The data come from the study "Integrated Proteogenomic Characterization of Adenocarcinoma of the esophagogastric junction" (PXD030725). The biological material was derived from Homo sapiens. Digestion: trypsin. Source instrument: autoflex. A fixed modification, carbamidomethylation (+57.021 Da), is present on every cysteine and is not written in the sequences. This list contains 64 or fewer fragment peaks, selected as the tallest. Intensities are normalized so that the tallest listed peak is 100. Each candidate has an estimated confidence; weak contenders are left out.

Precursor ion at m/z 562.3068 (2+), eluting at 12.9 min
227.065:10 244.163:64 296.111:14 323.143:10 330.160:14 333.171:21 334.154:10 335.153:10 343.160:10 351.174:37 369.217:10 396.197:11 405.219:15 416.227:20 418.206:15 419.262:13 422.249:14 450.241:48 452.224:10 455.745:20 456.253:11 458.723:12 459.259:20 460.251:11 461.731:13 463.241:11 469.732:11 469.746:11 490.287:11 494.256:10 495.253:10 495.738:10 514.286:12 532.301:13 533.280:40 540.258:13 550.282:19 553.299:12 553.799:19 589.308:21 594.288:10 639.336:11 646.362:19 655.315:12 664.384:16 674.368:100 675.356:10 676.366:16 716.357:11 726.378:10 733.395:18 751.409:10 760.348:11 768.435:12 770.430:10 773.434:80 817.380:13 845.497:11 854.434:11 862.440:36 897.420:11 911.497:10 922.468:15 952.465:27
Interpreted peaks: [(244.163, "y2"), (674.368, "y6"), (773.434, "y7"), (455.745, "y8++"), (351.174, "b3"), (450.241, "b4"), (664.384, "b6"), (751.409, "b7"), (333.171, "b3-H2O"), (334.154, "b3-NH3"), (533.280, "b5-H2O"), (646.362, "b6-H2O"), (733.395, "b7-H2O"), (862.440, "b8-H2O"), (422.249, "a4"), (553.299, "p-H2O++"), (553.799, "p-NH3++"), (330.160, "LSQ[+0.9840] internal"), (452.224, "NHVT internal")]
Sequence: VNHVTLSQ[+0.9840]PK
Chance of being right: 99%
Elemental formula: C49H82N14O16
Error: -3.8 ppm
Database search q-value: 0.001
Protein: Beta-2-microglobulin (B2M, P61769)
Protein's organism: Homo sapiens
Order not shown by the fragments: V1-N2, T5-L6, P9-K10